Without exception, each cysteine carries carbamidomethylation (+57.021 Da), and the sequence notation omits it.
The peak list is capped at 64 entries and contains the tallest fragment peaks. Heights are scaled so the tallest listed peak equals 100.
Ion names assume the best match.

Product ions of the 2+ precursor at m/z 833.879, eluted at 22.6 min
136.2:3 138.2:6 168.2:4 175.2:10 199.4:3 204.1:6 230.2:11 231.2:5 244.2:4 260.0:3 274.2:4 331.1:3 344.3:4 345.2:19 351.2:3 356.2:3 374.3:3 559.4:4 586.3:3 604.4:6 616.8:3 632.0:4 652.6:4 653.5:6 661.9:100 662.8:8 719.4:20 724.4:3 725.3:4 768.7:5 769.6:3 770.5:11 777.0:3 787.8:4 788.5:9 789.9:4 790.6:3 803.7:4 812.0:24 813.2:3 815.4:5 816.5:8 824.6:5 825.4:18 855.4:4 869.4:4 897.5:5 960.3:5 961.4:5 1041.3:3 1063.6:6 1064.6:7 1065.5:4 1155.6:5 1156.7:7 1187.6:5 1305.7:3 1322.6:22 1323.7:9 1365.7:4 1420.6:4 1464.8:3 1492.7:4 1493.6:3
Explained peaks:
175.2: y1
274.2: y2
345.2: y3
770.5: y7
1187.6: y10
719.4: y12^2+
230.2: b2
897.5: b7
1322.6: b11
1492.7: b13
1420.6: y12-NH3
1305.7: b11-NH3
869.4: a7
1365.7: a12
1464.8: a13
1323.7: b11 M+1
1493.6: b13 M+1
Best match: TQVEQCEPVNDAVR + a sodium ion in place of a proton (+21.982 Da) (site open)
Confidence: 90%
Close rivals: none found
Species: Homo sapiens
Neutral mass: 1665.743 Da

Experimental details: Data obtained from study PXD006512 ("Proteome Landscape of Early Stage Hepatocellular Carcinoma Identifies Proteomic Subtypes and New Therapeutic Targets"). Source species: Homo sapiens. The sample was digested using trypsin. Which instrument and fragmentation? Orbitrap Fusion and HCD. MS2 resolution: low (0.5 m/z tolerance).